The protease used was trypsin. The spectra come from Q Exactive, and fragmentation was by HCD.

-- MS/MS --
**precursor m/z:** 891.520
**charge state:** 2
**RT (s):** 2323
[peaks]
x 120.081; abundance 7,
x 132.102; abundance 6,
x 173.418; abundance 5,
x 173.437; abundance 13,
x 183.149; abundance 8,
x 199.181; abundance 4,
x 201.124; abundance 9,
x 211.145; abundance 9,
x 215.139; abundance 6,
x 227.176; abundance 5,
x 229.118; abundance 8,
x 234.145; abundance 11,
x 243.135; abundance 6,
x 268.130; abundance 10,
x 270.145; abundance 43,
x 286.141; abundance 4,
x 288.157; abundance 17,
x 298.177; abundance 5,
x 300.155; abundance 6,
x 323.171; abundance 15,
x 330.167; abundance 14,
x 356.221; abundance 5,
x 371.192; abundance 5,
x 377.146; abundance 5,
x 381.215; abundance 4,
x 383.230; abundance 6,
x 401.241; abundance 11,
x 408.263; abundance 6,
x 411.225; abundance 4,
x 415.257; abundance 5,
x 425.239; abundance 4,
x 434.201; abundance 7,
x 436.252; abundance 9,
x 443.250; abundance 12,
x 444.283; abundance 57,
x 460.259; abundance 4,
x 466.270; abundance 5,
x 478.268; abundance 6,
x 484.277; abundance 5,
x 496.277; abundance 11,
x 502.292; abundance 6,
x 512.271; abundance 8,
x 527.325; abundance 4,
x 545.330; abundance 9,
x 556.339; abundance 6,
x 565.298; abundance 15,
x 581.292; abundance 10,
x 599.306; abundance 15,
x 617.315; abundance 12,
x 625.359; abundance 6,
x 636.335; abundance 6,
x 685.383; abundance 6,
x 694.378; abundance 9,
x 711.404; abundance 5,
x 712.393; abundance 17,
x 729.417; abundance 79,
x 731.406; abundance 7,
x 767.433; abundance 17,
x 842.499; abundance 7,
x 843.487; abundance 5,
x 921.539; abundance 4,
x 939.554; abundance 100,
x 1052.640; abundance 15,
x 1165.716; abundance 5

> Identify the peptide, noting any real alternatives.
SSLLTDLLPLPSTPISK [99%]

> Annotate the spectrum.
| m/z | ion |
|---|---|
| 939.554 | y9 |
| 729.417 | y7 |
| 444.283 | y4 |
| 270.145 | b3-H2O |
| 288.157 | b3 |
| 712.393 | b7-H2O |
| 1052.640 | y10 |
| 599.306 | b6-H2O |
| 330.167 | int. LTD |
| 617.315 | b6 |
| 443.250 | int. LLTD |
| 401.241 | b4 |
| 234.145 | y2 |
| 496.277 | int. PLPST |
| 268.130 | int. PST-H2O |
| 545.330 | y5 |
| 211.145 | int. LP |
| 201.124 | int. SL |
| 183.149 | int. LP-CO |
| 229.118 | int. DL |
| 842.499 | y8 |
| 502.292 | b5 |
| 215.139 | int. LT |
| 383.230 | b4-H2O |
| 227.176 | int. LL |
| 415.257 | int. SLLT |
| 711.404 | y7-H2O |
| 484.277 | b5-H2O |
| 1165.716 | y11 |
| 843.487 | b8 |
| 298.177 | int. LPS |
| 921.539 | y9-H2O |
| 286.141 | int. PST |
| 527.325 | y5-H2O |
| 199.181 | int. LL-CO |

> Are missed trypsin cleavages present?
None were missed.

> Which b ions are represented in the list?
b3, b4, b5, b6 and b8.